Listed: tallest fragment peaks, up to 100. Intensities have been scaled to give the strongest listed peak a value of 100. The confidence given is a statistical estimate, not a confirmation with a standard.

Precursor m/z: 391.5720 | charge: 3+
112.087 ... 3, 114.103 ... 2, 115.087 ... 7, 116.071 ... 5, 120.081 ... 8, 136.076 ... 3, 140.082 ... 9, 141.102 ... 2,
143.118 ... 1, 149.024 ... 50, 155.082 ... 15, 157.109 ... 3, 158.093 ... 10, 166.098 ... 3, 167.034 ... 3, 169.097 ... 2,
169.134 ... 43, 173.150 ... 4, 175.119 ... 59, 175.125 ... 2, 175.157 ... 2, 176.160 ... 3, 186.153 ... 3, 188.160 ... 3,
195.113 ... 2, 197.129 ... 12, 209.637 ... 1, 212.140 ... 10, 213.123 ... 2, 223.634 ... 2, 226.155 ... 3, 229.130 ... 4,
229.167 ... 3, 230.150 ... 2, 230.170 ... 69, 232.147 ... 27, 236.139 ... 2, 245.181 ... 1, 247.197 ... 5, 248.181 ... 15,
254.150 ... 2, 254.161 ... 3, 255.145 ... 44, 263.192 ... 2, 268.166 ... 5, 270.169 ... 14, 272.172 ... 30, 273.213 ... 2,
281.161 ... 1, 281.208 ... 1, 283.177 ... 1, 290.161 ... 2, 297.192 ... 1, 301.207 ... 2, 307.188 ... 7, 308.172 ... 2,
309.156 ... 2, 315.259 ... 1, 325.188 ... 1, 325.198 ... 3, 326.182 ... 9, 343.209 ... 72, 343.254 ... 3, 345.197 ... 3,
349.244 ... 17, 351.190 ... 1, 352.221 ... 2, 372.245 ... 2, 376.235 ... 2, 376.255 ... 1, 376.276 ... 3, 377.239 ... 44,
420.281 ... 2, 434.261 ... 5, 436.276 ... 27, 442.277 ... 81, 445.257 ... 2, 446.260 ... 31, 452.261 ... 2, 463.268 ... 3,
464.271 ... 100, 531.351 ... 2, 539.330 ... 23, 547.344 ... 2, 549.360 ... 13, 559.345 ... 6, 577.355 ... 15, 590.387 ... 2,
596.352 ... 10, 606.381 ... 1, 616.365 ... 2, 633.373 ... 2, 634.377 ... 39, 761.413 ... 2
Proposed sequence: (tmt)-FSLGPVAPR (confidence 0.99)
Modified residues: a TMT 6/10/11-plex tag on the N-terminus
Intensity explained: 77%
Bond coverage: 8 of 8
Observed mass: 1171.694 Da
Order not shown by the fragments: none
Fragment matches: {"112.09": "R-NH3 immonium", "120.08": "F immonium", "141.10": "internal AP-CO", "155.08": "internal GP", "157.11": "y1-H2O", "158.09": "y1-NH3", "169.10": "internal AP", "169.13": "internal PV-CO", "175.12": "y1", "197.13": "internal PV", "230.17": "intact tag", "254.15": "internal GPV", "254.16": "y2-H2O", "255.15": "y2-NH3", "268.17": "internal LGP", "270.17": "y5^2", "272.17": "y2", "325.19": "internal GPVA", "325.20": "y3-H2O", "326.18": "y3-NH3", "343.21": "y3", "349.24": "a1", "377.24": "b1", "436.28": "a2", "442.28": "y4", "446.26": "b2-H2O", "464.27": "b2", "539.33": "y5", "549.36": "a3", "559.35": "b3-H2O", "577.36": "b3", "596.35": "y6", "606.38": "a4", "616.37": "b4-H2O", "634.38": "b4"}

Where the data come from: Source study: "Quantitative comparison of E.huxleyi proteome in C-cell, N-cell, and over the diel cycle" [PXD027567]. Sample organism: Emiliania huxleyi. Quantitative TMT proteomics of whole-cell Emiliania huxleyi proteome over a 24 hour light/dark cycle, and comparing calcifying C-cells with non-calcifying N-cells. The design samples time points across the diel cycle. Proteolysis was carried out with trypsin. Instrument used: Q Exactive HF. Fragmentation used: HCD.